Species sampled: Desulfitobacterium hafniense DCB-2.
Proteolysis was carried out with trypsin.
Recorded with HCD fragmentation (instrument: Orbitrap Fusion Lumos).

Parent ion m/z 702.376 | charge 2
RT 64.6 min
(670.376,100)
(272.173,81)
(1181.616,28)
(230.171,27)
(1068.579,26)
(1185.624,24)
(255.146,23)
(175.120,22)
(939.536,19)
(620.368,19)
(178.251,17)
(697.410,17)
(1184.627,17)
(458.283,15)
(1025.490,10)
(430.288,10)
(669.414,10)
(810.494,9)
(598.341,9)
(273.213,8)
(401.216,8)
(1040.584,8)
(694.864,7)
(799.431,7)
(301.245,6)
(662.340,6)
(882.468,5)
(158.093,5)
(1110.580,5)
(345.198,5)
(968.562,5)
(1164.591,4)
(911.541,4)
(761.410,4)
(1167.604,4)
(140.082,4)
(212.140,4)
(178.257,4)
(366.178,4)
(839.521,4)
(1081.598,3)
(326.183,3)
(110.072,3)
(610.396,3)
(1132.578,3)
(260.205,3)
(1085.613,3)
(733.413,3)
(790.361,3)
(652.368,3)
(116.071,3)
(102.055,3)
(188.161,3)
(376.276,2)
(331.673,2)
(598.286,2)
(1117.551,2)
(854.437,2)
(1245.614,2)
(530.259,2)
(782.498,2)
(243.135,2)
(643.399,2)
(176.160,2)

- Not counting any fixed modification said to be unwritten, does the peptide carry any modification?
  Yes. Present: a TMT 6/10/11-plex tag on the N-terminus, succinylation on K1 and oxidation on M2.

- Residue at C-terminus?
  Arginine (R)

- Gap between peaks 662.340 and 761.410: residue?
  The observed gap, 99.070, agrees with the residue mass of valine (V), 99.068.

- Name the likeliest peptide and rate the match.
  #1 [TMT6plex]-K[Succinyl]M[Oxidation]GVIEEPR (confidence 90%)

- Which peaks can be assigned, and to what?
  102.055: E immonium | 158.093: y1-17 | 175.120: y1 | 230.171: tag ion | 255.146: y2-17 | 272.173: y2 | 401.216: y3 | 430.288: a1 | 458.283: b1 | 530.259: y4 | 598.341: b3-64 | 662.340: b3 | 670.376: precursor-64(2+) | 697.410: b4-64 | 733.413: a4 | 761.410: b4 | 799.431: y7 | 810.494: b5-64 | 882.468: y8-64 | 939.536: b6-64 | 1068.579: b7-64 | 1132.578: b7

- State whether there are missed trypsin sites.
  There are none.

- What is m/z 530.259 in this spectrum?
  m/z 530.259 is assigned as y4, that is, the last 4 residues (EEPR), charge 1+.

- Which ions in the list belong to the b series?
  b1, b3, b4 and b7.